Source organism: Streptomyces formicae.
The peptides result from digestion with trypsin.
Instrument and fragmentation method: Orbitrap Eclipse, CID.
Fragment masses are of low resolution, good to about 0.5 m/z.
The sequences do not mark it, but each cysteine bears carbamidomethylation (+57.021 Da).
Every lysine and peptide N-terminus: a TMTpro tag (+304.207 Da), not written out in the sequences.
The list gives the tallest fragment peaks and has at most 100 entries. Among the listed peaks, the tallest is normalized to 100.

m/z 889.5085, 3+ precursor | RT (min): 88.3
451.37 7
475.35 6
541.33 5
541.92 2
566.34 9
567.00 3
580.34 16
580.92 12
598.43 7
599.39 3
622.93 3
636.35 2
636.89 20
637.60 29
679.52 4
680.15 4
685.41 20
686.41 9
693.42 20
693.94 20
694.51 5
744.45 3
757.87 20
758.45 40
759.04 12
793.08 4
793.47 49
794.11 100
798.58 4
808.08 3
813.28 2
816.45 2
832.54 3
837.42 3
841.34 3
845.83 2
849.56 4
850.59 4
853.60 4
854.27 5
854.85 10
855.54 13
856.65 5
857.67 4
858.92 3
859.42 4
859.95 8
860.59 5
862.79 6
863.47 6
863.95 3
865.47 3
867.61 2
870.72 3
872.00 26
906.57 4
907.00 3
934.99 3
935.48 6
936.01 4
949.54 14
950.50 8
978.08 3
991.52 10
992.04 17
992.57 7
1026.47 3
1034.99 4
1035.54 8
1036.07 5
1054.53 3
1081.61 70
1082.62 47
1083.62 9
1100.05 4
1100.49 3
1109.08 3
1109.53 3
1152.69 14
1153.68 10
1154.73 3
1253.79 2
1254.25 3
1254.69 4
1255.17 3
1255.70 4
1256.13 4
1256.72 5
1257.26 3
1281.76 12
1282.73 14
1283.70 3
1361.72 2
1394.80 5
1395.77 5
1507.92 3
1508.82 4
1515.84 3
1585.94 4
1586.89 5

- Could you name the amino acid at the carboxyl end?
  K, that is, lysine.

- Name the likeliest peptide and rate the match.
  SLGYSHPILIEAPEGISFK (0.99)

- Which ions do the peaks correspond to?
  451.37 -> y1+, 598.43 -> y2+, 685.41 -> y3+, 798.58 -> y4+, 855.54 -> y5+, 1081.61 -> y7+, 1152.69 -> y8+, 1281.76 -> y9+, 1394.80 -> y10+, 1507.92 -> y11+, 949.54 -> b6+, 636.89 -> b9++, 693.42 -> b10++, 757.87 -> b11++, 1585.94 -> b12+, 793.47 -> b12++, 906.57 -> b14++, 934.99 -> b15++, 992.04 -> b16++, 580.34 -> b8++ or y2-H2O+, 599.39 -> y2+ iso1, 686.41 -> y3+ iso1, 856.65 -> y5+ iso1, 950.50 -> b6+ iso1, 1082.62 -> y7+ iso1, 1153.68 -> y8+ iso1, 1395.77 -> y10+ iso1

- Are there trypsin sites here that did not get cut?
  None.

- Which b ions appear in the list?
  b6, b9, b10, b11, b12, b14, b15 and b16.

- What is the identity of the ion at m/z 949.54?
  The peak at m/z 949.54 belongs to b6+, i.e. the first 6 residues (SLGYSH), charge 1+.